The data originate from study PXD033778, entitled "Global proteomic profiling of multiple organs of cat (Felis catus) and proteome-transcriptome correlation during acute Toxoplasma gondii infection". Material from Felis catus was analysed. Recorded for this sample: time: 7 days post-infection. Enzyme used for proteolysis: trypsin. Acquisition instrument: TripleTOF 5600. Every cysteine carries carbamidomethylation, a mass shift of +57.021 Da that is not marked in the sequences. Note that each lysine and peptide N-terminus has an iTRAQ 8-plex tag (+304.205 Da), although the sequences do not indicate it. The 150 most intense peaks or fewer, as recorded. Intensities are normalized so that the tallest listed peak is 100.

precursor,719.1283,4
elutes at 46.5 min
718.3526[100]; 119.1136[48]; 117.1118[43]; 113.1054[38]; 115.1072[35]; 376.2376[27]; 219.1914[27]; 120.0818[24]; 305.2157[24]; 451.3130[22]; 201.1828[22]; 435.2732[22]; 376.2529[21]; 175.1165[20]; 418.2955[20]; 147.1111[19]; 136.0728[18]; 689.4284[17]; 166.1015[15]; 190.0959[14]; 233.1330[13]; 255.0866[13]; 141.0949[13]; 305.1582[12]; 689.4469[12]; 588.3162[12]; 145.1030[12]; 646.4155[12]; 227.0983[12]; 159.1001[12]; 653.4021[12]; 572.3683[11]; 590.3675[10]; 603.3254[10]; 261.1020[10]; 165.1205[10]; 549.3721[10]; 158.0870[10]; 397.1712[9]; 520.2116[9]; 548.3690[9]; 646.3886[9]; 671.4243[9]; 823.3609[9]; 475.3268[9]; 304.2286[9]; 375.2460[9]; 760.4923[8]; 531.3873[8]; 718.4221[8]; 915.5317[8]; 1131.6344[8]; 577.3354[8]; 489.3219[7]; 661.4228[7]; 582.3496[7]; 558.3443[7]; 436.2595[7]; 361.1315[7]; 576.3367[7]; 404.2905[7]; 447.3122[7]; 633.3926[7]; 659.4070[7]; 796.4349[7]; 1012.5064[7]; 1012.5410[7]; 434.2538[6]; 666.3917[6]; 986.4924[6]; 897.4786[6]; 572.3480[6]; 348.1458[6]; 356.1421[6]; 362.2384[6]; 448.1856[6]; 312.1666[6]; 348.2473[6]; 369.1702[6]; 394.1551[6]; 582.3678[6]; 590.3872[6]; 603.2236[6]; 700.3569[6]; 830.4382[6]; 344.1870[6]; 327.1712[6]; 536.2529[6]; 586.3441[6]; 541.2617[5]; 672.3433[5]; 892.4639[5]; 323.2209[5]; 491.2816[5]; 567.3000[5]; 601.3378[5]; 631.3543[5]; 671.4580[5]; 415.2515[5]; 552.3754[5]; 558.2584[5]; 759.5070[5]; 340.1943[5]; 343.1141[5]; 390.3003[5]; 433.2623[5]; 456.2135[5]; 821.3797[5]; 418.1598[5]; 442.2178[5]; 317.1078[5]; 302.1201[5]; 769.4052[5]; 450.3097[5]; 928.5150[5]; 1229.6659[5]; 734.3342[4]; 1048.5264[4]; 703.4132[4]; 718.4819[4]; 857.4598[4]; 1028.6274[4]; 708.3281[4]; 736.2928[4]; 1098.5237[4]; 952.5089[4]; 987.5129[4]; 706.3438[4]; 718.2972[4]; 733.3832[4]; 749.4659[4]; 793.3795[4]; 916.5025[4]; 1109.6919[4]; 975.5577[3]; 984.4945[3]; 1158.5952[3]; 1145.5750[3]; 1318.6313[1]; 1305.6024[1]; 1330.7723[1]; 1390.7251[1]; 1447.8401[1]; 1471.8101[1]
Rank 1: AVTGYTDPYSGDTISLFQAMK [0.90]
Mods: only the fixed ones
Theoretical neutral mass: 2872.4778 Da
Precursor mass error: +2.2 ppm
Matched intensity: 23%
Bonds covered: 9 of 20
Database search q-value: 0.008
Protein match: Plectin (PYGM, A0ABI7VTX6)
Protein's organism: Felis catus
Measured neutral mass: 2872.484 Da
Order not shown by the fragments: T3-G4, T6-D7, P8-L16, F17-Q18
Marked peaks: 451.3130 y1, 582.3496 y2, 653.4021 y3, 928.5150 y5, 376.2529 b1, 475.3268 b2, 633.3926 b4, 796.4349 b5, 1012.5410 b7, 558.3443 b3-H2O, 548.3690 a3, 136.0728 Y immonium, 305.2157 whole tag, 113.1054 reporter ion, 115.1072 reporter ion, 117.1118 reporter ion, 119.1136 reporter ion